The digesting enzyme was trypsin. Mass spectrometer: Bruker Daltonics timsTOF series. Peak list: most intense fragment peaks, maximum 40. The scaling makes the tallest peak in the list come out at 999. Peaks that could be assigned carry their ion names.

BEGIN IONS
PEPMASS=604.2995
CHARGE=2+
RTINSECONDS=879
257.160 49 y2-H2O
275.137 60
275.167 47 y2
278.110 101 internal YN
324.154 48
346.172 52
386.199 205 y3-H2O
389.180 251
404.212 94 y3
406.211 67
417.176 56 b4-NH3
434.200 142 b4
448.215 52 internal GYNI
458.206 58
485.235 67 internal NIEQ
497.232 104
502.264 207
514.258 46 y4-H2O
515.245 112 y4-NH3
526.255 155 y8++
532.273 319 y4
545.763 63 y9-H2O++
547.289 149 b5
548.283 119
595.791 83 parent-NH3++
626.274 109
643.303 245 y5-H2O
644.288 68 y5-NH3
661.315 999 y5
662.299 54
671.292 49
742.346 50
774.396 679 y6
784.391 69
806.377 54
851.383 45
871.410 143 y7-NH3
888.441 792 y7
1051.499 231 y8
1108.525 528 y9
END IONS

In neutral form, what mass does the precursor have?
(m/z − 1.00728) × 2 = 1206.584 Da.

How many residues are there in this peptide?
10 residues in total.

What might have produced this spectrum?
VGYNIEQEQK
Estimated confidence: very strong